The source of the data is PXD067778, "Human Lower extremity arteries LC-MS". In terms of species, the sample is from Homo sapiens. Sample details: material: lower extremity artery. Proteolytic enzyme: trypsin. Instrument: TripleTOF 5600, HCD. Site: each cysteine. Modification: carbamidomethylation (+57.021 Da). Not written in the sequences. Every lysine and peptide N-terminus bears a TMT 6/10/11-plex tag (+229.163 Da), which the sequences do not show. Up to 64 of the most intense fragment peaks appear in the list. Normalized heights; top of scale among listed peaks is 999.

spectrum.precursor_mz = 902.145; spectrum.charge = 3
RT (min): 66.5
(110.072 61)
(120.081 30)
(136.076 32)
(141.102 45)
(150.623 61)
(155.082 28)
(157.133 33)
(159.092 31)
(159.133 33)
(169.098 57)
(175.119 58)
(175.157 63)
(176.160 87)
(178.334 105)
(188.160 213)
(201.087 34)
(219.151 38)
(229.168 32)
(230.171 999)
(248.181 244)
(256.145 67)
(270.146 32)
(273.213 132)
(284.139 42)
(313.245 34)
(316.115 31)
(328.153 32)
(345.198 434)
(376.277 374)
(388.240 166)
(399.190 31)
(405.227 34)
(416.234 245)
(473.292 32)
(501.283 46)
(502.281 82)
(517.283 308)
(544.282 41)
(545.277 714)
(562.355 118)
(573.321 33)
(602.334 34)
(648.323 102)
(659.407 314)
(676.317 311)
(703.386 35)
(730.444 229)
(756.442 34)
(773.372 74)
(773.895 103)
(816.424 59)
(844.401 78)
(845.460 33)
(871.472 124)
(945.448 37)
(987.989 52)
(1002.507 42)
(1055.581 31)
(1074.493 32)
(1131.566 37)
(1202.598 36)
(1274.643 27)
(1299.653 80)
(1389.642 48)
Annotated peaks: 376.277 [y1]; 562.355 [y2]; 659.407 [y3]; 730.444 [y4]; 345.198 [b1]; 416.234 [b2]; 545.277 [b3]; 676.317 [b4]; 773.372 [b5]; 844.401 [b6]; 945.448 [b7]; 1074.493 [b8]; 773.895 [b10^2]; 987.989 [b14^2]; 871.472 [y11-H2O^2]; 388.240 [a2]; 517.283 [a3]; 648.323 [a4]; 141.102 [internal-PA-CO]; 169.098 [internal-PA]; 201.087 [internal-AE]; 256.145 [internal-PW-CO]; 270.146 [internal-PAT]; 284.139 [internal-PW]; 316.115 [internal-AED]; 399.190 [internal-PATE]; 473.292 [internal-KD]; 602.334 [internal-EKD]; 703.386 [internal-TEKD]; 756.442 [internal-PATEK]; 159.092 [imm(W)]; 230.171 [tag ion]
Ranking:
1) DAEMPATEKDLAEDAPWK (99%)
PTMs: only the fixed ones | Formula: C111[13C]12H193N24[15N]3O38S | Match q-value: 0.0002 | From protein: Filamin-A (FLNA, P21333) | Position in protein: 25-42 | Species: Homo sapiens | Measured neutral mass: 2703.413 Da | Stretches of unproven order: K9-D10, L11-D14